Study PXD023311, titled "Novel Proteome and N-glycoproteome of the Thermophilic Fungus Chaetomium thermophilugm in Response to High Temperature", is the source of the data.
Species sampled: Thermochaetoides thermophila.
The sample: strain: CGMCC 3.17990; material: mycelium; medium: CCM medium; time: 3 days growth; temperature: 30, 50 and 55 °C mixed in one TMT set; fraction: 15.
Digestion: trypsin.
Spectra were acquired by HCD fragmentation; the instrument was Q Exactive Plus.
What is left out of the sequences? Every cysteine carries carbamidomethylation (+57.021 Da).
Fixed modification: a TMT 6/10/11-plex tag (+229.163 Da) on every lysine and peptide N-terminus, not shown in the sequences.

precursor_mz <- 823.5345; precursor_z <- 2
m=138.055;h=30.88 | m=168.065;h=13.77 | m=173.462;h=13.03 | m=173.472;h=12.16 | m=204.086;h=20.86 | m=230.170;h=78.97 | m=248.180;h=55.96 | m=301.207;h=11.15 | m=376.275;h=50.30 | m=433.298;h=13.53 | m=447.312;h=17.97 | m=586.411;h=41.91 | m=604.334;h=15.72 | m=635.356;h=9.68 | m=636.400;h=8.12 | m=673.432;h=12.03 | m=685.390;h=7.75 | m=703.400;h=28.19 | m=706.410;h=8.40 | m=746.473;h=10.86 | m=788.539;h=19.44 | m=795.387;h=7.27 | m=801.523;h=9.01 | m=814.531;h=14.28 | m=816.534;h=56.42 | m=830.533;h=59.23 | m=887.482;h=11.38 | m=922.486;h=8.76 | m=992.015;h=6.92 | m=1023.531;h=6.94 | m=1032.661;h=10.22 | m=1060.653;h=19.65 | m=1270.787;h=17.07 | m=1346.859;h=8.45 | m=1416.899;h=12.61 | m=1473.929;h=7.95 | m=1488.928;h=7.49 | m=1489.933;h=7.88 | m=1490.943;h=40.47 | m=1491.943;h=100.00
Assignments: y1 376.275 | y3 586.411 | y5 830.533 | y8++ 673.432 | b1 301.207 | b4 816.534 | b6 1060.653 | b8 1270.787 | a4 788.539 | a6 1032.661 | prec-H2O++ 814.531 | whole tag 230.170
Best hit: ATGKPFPIK
Est. probability: 98%
Chemical formula: C70[13C]12H135N14[15N]3O17
Mass error: +0.5 ppm
Intensity explained: 44%
Bonds covered: 4 of 8
From protein: Uncharacterized protein (CTHT_0035080, G0S6P1)
Protein positions: 102-110
Organism: Chaetomium thermophilum
Observed mass: 1645.054 Da